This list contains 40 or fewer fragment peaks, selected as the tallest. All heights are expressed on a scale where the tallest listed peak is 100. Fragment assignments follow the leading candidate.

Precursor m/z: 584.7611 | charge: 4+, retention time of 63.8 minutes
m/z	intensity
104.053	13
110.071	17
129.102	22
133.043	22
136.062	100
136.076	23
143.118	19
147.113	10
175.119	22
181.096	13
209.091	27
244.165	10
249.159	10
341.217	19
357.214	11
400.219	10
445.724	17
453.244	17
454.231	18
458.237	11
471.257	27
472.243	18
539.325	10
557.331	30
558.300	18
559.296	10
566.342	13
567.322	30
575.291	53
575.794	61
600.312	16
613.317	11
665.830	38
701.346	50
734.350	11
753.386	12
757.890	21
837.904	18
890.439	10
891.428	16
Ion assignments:
ion	m/z
y12++	701.346
y11++	665.830
b2-H2O	209.091
y1	175.119
imm C(cam)	133.043
y13++	757.890
y14++	837.904
y10++	600.312
imm M	104.053
y3++	181.096
y4	458.237
Ranked matches:
1) EPGC[Carbamidomethyl]SMC[Carbamidomethyl]LAMNDDRLKPGER, fairly confident, 90%
Chemical formula: C92H154N30O33S4 | Calculated monoisotopic mass: 2335.0177 Da | Explained intensity: 28% | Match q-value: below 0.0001 | Order taken from the database: E1-M6, N11-K16, G18-E19

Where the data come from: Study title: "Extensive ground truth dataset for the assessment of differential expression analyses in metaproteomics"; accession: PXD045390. Peptides were generated by digestion with trypsin. Fragmentation was carried out by HCD, with Orbitrap Exploris 480 as the instrument.